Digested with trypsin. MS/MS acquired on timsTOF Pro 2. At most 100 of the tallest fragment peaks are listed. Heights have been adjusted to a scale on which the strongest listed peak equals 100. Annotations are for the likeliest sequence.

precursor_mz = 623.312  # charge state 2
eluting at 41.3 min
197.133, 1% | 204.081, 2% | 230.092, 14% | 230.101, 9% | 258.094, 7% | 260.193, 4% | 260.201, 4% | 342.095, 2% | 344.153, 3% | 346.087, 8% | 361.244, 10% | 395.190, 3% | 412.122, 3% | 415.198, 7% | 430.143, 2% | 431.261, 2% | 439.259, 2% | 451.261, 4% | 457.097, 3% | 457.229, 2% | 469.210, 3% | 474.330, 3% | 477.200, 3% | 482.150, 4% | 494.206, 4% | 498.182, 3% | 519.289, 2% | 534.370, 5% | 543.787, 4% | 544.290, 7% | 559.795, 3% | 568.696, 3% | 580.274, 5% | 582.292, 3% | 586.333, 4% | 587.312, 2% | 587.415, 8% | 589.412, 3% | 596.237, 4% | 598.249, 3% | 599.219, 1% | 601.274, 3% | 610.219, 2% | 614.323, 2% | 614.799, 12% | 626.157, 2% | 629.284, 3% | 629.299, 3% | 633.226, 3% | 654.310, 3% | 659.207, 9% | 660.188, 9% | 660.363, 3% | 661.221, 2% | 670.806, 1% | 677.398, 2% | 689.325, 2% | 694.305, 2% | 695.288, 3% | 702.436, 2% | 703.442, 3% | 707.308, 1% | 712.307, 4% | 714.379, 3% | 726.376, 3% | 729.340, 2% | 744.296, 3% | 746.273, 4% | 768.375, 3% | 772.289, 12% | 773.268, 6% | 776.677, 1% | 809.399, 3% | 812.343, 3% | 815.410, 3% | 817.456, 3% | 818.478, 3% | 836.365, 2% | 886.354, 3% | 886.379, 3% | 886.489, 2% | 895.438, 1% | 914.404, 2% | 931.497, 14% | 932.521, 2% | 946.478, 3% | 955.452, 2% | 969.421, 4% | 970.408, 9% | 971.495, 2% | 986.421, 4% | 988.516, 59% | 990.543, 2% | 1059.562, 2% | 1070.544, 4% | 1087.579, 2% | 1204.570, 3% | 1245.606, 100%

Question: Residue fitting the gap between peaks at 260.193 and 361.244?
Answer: A difference of 101.051 is observed; it matches threonine (T), residue mass 101.048.

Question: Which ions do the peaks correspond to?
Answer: 260.193 = y2+ | 361.244 = y3+ | 474.330 = y4+ | 587.415 = y5+ | 702.436 = y6+ | 817.456 = y7+ | 931.497 = y8+ | 988.516 = y9+ | 1059.562 = y10+ | 258.094 = b2+ | 659.207 = b6+ | 772.289 = b7+ | 986.421 = b9+ | 971.495 = y9-NH3+ | 412.122 = b4-NH3+ | 230.092 = a2+ | 744.296 = a7+ | 614.799 = precursor-NH3++ | 1245.606 = precursor+ | 457.229 = DDII internal

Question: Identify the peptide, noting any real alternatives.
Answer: [+26.0157]-C[+57.0215]AGNDDIITIK (90%)

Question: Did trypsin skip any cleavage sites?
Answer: No missed sites.

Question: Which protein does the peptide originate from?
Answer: Proliferating cellular nuclear antigen 1 (PCNA, Q9M7Q7), residues 81 to 91 (shared; other genes: 1).